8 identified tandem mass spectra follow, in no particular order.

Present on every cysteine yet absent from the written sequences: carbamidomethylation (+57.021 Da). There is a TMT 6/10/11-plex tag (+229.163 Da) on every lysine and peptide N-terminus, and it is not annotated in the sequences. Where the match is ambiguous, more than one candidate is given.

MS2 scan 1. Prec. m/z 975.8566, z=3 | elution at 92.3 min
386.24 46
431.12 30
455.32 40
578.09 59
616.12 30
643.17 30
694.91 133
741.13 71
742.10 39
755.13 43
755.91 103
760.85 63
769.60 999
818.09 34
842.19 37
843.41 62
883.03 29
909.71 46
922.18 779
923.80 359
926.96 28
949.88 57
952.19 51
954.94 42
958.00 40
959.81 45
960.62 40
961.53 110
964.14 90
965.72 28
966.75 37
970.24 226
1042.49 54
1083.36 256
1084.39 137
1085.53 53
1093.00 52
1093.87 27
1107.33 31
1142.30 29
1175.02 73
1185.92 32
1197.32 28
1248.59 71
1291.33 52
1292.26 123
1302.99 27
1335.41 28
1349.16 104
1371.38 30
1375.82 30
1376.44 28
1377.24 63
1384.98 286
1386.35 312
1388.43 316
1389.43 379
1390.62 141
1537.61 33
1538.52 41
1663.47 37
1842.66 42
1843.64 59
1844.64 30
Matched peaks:
431.12,b2+
578.09,b3+
643.17,y5+
694.91,y12++
741.13,b4+
742.10,b4+ isotope
769.60,b9++
842.19,b5+
909.71,b12++
922.18,y14++
970.24,b6+
1083.36,b7+
1084.39,b7+ isotope
1093.00,y17++
1107.33,y9+
1388.43,y12+
1537.61,b9+
1842.66,y14+
1843.64,y14+ isotope
Candidate sequences:
#1 NSFYTQLPKPPSTYSLSSFFR, 0.99
Modified residues: only the fixed ones
Bond coverage: 9 of 20
Observed mass: 2924.548 Da
Order not shown by the fragments: N1-S2, P8-K9, P10-S12, T13-L16, S17-R21

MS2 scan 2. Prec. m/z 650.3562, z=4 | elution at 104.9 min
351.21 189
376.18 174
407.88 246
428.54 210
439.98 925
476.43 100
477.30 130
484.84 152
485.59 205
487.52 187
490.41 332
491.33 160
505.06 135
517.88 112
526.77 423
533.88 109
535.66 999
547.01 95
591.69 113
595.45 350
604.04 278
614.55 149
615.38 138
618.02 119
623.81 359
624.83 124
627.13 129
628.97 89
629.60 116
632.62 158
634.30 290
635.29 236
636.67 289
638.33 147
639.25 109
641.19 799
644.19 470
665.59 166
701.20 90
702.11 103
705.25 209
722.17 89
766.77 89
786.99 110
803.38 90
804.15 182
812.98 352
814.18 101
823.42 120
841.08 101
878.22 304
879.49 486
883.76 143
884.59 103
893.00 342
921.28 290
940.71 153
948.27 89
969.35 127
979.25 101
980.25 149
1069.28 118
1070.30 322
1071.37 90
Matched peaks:
376.18,y1+
812.98,y12++
823.42,b12++ or y5-NH3+
893.00,y13++
Candidate sequences:
#1 TICPLCNTTELLLHTPEK, 0.99
Modified residues: only the fixed ones
Bond coverage: 3 of 17
Observed mass: 2597.396 Da
Order not shown by the fragments: T1-L5, N7-E17

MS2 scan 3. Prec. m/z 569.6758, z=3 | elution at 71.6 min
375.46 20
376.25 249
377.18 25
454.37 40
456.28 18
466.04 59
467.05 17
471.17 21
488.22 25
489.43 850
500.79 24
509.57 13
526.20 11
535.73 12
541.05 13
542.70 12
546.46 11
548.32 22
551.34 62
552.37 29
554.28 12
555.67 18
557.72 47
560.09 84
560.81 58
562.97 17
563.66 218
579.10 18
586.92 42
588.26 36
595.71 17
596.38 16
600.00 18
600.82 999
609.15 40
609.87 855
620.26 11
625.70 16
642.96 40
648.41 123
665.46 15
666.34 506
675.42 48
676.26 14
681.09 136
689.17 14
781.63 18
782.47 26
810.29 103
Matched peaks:
376.25,y1+
377.18,y1+ isotope
489.43,y2+
560.09,b9++
563.66,p-H2O+++
600.82,b10-H2O++
609.87,b10++
666.34,b11++
Candidate sequences:
#1 MLSAGVTETVLK, 0.90
Modified residues: only the fixed ones
Bond coverage: 3 of 11
Observed mass: 1706.006 Da
Order not shown by the fragments: M1-T9

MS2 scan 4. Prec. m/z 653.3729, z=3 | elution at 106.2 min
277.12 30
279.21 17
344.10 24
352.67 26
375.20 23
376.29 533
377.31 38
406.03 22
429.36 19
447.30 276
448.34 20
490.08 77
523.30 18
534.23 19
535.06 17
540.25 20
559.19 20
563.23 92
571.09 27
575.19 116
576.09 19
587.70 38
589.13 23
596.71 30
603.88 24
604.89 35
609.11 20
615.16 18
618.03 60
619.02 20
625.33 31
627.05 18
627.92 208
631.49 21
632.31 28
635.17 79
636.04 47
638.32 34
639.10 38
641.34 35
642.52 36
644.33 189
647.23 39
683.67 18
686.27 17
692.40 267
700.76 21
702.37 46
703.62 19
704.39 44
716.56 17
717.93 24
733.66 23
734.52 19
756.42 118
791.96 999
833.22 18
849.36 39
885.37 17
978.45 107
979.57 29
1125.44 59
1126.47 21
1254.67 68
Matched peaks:
352.67,y4++
376.29,y1+
377.31,y1+ isotope
447.30,y2+
448.34,y2+ isotope
563.23,b7++
575.19,y3+
576.09,y3+ isotope
627.92,b8++
692.40,b9++
702.37,b4+
704.39,y4+
756.42,b10++
791.96,b11++
849.36,b5+
978.45,b6+
979.57,b6+ isotope
1125.44,b7+
1126.47,b7+ isotope
1254.67,b8+
Candidate sequences:
#1 VLFLFEFEEQAK, 0.99
Modified residues: only the fixed ones
Bond coverage: 8 of 11
Observed mass: 1957.097 Da
Order not shown by the fragments: V1-L4

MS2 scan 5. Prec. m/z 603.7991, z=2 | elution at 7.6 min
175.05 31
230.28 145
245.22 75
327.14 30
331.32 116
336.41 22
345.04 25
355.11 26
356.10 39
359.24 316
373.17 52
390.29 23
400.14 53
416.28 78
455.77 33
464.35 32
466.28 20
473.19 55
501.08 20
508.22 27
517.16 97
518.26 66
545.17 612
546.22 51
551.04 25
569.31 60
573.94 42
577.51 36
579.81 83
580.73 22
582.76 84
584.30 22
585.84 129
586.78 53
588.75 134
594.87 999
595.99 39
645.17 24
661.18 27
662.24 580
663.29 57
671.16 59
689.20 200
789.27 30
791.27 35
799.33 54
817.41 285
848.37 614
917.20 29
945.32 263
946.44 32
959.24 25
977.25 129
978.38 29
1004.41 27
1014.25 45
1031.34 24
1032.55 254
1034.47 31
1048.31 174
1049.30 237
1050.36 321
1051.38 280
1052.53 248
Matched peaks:
175.05,y1+
331.32,a1+
359.24,b1+
373.17,y3-NH3+
390.29,y3+
416.28,b2+
517.16,a3+
545.17,b3+
546.22,b3+ isotope
584.30,b4-H2O+
594.87,p-H2O++
662.24,y6+
663.29,y6+ isotope
689.20,b5+
791.27,y7+
799.33,b6-H2O+
817.41,b6+
848.37,y8+
945.32,b7+
946.44,b7+ isotope
1032.55,b8+
Candidate sequences:
#1 EGEGSQQSR, 0.99
Modified residues: only the fixed ones
Bond coverage: 7 of 8
Observed mass: 1205.584 Da
Order not shown by the fragments: G4-S5

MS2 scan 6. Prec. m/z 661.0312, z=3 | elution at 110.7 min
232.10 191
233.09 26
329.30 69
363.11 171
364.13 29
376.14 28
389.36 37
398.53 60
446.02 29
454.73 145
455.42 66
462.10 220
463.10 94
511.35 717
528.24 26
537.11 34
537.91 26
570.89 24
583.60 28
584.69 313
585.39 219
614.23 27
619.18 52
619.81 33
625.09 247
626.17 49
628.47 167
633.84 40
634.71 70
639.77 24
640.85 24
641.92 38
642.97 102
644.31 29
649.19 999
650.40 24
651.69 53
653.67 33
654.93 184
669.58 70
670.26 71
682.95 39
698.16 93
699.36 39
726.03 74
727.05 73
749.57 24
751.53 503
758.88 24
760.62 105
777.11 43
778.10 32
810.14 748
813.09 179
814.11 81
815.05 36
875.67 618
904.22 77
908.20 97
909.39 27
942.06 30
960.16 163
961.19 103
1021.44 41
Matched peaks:
232.10,y2+
363.11,y3+
364.13,y3+ isotope
454.73,b7++
462.10,y4+
463.10,y4+ isotope
511.35,b8++
537.11,y9++
584.69,b9++
625.09,y5+
626.17,y5+ isotope
628.47,b10++
654.93,p-H2O+++
698.16,b5+
699.36,b5+ isotope
726.03,y6+
751.53,b12-H2O++
760.62,b12++
810.14,b13++
813.09,y7+
814.11,y7+ isotope
875.67,b14++
908.20,b7+
909.39,b7+ isotope
960.16,y8+
961.19,y8+ isotope
1021.44,b8+
Candidate sequences:
#1 VPGNTPLLFSTYVMGR, 0.99
Modified residues: only the fixed ones
Bond coverage: 9 of 15
Observed mass: 1980.072 Da
Order not shown by the fragments: V1-T5, P6-L7, G15-R16

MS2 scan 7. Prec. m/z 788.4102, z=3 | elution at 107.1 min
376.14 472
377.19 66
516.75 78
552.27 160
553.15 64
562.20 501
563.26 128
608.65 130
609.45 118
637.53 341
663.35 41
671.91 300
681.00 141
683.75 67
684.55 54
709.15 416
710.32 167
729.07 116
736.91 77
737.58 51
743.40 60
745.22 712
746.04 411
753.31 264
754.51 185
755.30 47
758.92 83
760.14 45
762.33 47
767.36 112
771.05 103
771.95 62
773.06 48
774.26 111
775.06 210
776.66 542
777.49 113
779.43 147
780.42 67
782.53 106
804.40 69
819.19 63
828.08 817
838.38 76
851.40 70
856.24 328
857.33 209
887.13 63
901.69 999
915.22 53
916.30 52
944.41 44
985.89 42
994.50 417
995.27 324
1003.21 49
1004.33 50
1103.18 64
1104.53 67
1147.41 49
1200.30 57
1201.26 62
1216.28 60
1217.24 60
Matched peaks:
376.14,y1+
377.19,y1+ isotope
552.27,b8++
562.20,y2+
563.26,y2+ isotope
608.65,b9++
637.53,b10++
671.91,b11-H2O++
681.00,b11++
709.15,y3+
710.32,y3+ isotope
745.22,b12-H2O++ or a5+
782.53,p-H2O+++
828.08,b13++
838.38,y4-H2O+
856.24,y4+
857.33,y4+ isotope
901.69,b14++
915.22,b6-H2O+
994.50,b15++
1147.41,y7+
Candidate sequences:
#1 VGEEECVALGSFFFWK, 0.99
Modified residues: only the fixed ones
Bond coverage: 8 of 15
Observed mass: 2362.209 Da
Order not shown by the fragments: V1-A8

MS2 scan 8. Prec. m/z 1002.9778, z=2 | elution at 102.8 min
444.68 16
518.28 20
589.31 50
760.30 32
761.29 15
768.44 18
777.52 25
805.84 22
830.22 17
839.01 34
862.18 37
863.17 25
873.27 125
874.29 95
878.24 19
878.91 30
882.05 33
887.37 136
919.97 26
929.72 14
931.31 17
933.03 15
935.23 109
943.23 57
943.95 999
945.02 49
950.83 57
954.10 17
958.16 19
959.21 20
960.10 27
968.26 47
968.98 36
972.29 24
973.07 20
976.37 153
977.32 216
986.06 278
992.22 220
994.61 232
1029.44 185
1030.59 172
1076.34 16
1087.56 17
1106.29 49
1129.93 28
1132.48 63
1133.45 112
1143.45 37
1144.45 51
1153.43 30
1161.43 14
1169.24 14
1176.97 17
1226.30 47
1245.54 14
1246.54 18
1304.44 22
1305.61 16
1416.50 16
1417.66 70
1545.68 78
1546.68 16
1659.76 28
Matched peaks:
589.31,y5+
760.30,b5+
761.29,b5+ isotope
862.18,y7+
863.17,y7+ isotope
873.27,b6+
976.37,y8+
1029.44,b8+
1132.48,y10+
1143.45,b9+
Candidate sequences:
#1 GDQDDLGVNCLQNNLT, 0.90
Modified residues: only the fixed ones
Bond coverage: 5 of 15
Observed mass: 2003.941 Da
Order not shown by the fragments: G1-D5, G7-V8, C10-L11, Q12-T16

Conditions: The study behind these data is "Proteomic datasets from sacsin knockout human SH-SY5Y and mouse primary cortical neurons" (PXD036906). This sample is of Mus musculus origin. Digested with trypsin. The spectra were recorded with CID fragmentation. MS2 resolution: low (0.5 m/z tolerance).